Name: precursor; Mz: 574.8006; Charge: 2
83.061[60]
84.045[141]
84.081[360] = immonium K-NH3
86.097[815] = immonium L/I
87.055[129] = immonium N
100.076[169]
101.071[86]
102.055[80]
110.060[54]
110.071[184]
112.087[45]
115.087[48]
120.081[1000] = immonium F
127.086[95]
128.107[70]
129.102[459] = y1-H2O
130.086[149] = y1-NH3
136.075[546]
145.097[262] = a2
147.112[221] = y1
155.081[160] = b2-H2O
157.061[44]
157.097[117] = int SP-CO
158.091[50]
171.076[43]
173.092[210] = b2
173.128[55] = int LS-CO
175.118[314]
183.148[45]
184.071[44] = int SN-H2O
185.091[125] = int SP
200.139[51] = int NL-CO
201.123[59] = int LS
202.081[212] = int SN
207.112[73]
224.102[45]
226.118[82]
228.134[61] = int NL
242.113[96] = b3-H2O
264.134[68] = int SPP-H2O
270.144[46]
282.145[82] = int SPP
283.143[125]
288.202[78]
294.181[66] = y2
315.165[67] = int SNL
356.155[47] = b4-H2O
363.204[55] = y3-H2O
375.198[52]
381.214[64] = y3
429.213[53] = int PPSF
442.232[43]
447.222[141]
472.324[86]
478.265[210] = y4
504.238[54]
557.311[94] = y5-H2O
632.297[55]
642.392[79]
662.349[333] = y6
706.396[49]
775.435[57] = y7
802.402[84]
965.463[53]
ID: ATSNLSPPSFK, probability 99%
Chemical formula: C51H81N13O17
Calculated mass: 1147.5873 Da
Explained intensity: 64%
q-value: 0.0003
Taxon: Saccharomyces cerevisiae
Neutral mass: 1147.587 Da

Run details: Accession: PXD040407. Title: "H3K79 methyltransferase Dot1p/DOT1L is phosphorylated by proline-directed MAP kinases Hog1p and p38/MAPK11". The analysed material came from Saccharomyces cerevisiae. Recorded for this sample: material: purified Dot1p protein (gel band). Enzyme: trypsin. Data were collected on Q Exactive HF.